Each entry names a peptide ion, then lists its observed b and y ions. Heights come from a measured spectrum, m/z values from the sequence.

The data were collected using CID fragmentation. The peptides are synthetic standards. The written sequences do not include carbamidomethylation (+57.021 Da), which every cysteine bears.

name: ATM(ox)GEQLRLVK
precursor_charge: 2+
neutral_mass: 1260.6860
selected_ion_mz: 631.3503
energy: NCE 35
mzs: [246.181,320.127,359.265,377.149,378.758,443.279,452.221,471.790,506.192,508.763,515.366,545.308,558.298,595.832,747.334,756.509,885.552,903.435,942.573,1016.519,1089.609,1115.588,1190.656]
intensities: [0.146,0.044,0.172,0.027,0.016,0.235,0.394,0.174,0.090,0.611,0.556,1.000,0.237,0.325,0.114,0.466,0.121,0.246,0.515,0.408,0.097,0.994,0.001]
ann: ["y2","b3","y3","b4","y6²⁺","y7²⁺","b8²⁺","y8²⁺","b5","b9²⁺","y4","y9²⁺","b10²⁺","y10²⁺","b7","y6","y7","b8","y8","b9","y9","b10","y10"]

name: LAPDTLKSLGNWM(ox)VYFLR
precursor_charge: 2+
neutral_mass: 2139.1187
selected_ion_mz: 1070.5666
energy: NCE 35
mzs: [397.208,435.271,470.279,498.256,598.335,601.295,611.340,697.403,701.353,722.369,739.435,765.400,821.942,826.467,844.439,853.435,939.551,983.511,996.572,1030.518,1110.615,1144.561,1201.582,1296.695,1314.666,1401.698,1443.730,1529.793,1542.798,1642.877,1705.862,1743.925,1852.930,1858.952,1956.005,1966.014]
intensities: [0.011,0.145,0.023,0.058,0.224,0.006,0.221,0.123,0.009,0.011,0.104,0.157,0.071,0.149,0.125,0.010,0.411,0.025,0.126,0.544,0.078,0.170,0.865,0.071,0.334,1.000,0.026,0.290,0.053,0.061,0.044,0.011,0.018,0.012,0.010,0.033]
ann: ["b4","y3","b9²⁺","b5","y4","y9²⁺","b6","y5","y11²⁺","b13²⁺","b7","y12²⁺","y13²⁺","b8","y6","b15²⁺","b9","b17²⁺","b10","y7","b11","y8","y9","b12","y10","y11","b13","y12","b14","y13","b15","y14","b16","y15","y16","b17"]

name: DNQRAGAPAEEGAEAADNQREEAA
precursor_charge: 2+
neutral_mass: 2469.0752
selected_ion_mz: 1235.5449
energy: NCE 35
mzs: [358.136,419.177,514.237,575.278,585.274,634.287,642.295,666.295,703.337,713.333,734.327,795.337,810.385,817.380,827.359,879.382,881.422,932.407,943.412,1003.444,1010.465,1026.460,1056.981,1074.481,1090.981,1121.010,1139.508,1155.503,1178.031,1191.021,1196.529,1203.524,1267.566,1274.561,1331.582,1396.609,1460.625,1467.646,1538.683,1589.667,1653.710,1660.704,1757.757,1767.753,1828.794,1885.816,1895.811,1956.853]
intensities: [0.001,0.001,0.012,0.010,0.006,0.001,0.007,0.002,0.009,0.024,0.001,0.001,0.002,0.471,0.002,0.003,0.012,0.024,0.001,0.018,0.084,0.030,0.019,0.119,0.039,0.017,0.103,0.117,1.000,0.021,0.020,0.017,0.010,0.012,0.130,0.089,0.071,0.011,0.093,0.010,0.335,0.005,0.053,0.012,0.009,0.019,0.005,0.027]
ann: ["b3","y4","b4","y5","b5","b13²⁺","b6","y13²⁺","y6","b7","b15²⁺","y15²⁺","b8","y7","b17²⁺","y17²⁺","b9","y8","y19²⁺","y9","b10","b20²⁺","y21²⁺","y10","b21²⁺","y22²⁺","b11","b22²⁺","y23²⁺","b23²⁺","b12","y11","b13","y12","y13","b14","y14","b15","b16","y15","b17","y16","y17","b18","y18","y19","b19","y20"]

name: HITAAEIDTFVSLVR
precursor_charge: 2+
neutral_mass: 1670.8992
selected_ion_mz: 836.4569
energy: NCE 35
mzs: [251.150,274.187,352.198,387.271,411.248,423.235,426.217,474.303,494.272,525.303,550.275,573.372,589.824,623.315,625.343,643.325,660.862,711.385,720.440,736.399,749.401,821.488,851.426,936.515,952.473,1049.599,1099.542,1178.642,1198.610,1249.679,1285.642,1320.716,1398.726,1421.763,1497.795,1534.848]
intensities: [0.173,0.010,0.029,0.032,0.006,0.040,0.010,0.119,0.115,0.006,0.004,0.085,0.013,0.157,0.017,0.020,0.007,0.017,0.083,0.196,0.016,0.250,0.095,0.312,0.048,0.261,0.054,0.283,0.095,0.203,0.030,0.180,0.016,1.000,0.053,0.030]
ann: ["b2","y2","b3","y3","y7²⁺","b4","b8²⁺","y4","b5","y9²⁺","b10²⁺","y5","y10²⁺","b6","y11²⁺","b12²⁺","y12²⁺","y13²⁺","y6","b7","b14²⁺","y7","b8","y8","b9","y9","b10","y10","b11","y11","b12","y12","b13","y13","b14","y14"]

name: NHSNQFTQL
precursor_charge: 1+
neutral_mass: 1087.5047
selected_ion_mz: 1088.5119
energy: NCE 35
mzs: [339.141,361.208,453.184,508.277,581.243,636.335,728.311,750.378,829.359,837.410,957.417,974.469]
intensities: [0.019,0.011,0.043,0.034,0.246,0.049,0.519,0.085,0.324,0.132,1.000,0.266]
ann: ["b3","y3","b4","y4","b5","y5","b6","y6","b7","y7","b8","y8"]

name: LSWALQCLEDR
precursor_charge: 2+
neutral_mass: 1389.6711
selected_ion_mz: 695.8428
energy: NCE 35
mzs: [201.123,290.146,387.203,419.188,458.240,467.227,502.745,532.273,571.324,595.785,639.301,692.303,699.382,820.362,859.413,933.446,972.497,1004.483,1101.540,1190.562,1216.567,1277.594]
intensities: [0.006,0.134,0.036,0.147,0.195,0.034,0.010,0.140,0.157,1.000,0.198,0.006,0.002,0.929,0.034,0.875,0.064,0.774,0.087,0.121,0.083,0.022]
ann: ["b2","y2","b3","y3","b4","y7²⁺","y8²⁺","y4","b5","y9²⁺","y10²⁺","y5","b6","y6","b7","y7","b8","y8","b9","y9","b10","y10"]

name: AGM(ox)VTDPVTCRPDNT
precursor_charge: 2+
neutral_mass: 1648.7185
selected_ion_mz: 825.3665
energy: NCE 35
mzs: [234.108,276.101,349.135,375.170,432.187,446.188,476.217,530.248,587.761,591.244,602.289,638.285,651.302,687.820,688.297,708.816,761.337,762.320,765.837,787.365,789.848,863.368,888.413,962.436,1048.444,1059.489,1174.516,1204.545,1275.563,1301.598,1374.632,1416.625]
intensities: [0.001,0.056,0.004,0.066,0.002,0.085,0.079,0.006,0.003,0.278,0.139,0.004,0.009,0.012,0.015,0.066,0.099,0.170,0.286,0.379,0.029,0.536,0.091,0.023,0.093,1.000,0.397,0.180,0.290,0.001,0.077,0.014]
ann: ["y2","b3","y3","b4","y7²⁺","y4","b5","y9²⁺","y10²⁺","b6","y5","y11²⁺","b12²⁺","y12²⁺","b7","b13²⁺","y13²⁺","y6","b14²⁺","b8","y14²⁺","y7","b9","y8","b10","y9","y10","b11","y11","b12","y12","b13"]

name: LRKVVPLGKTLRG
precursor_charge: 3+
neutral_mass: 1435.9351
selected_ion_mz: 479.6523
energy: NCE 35
mzs: [173.116,232.140,249.182,270.192,287.687,298.716,316.198,345.224,347.242,372.740,398.287,403.784,421.266,432.295,446.272,470.801,496.342,497.356,520.335,546.866,574.367,584.382,596.424,603.408,631.389,662.433,681.459,693.477,744.473,806.561,841.525,863.583,940.594,991.677]
intensities: [0.021,0.044,0.017,0.069,0.063,0.083,0.122,0.180,0.114,0.145,0.097,0.483,0.949,0.176,0.572,1.000,0.166,0.178,0.009,0.030,0.274,0.139,0.651,0.063,0.893,0.017,0.064,0.008,0.199,0.140,0.134,0.079,0.002,0.001]
ann: ["y3²⁺","y2","b4²⁺","b2","y5²⁺","b5²⁺","y6²⁺","y3","b6²⁺","y7²⁺","b3","b7²⁺","y8²⁺","b8²⁺","y4","y9²⁺","b9²⁺","b4","y10²⁺","b10²⁺","y5","y11²⁺","b5","b11²⁺","y6","y12²⁺","b12²⁺","b6","y7","b7","y8","b8","y9","b9"]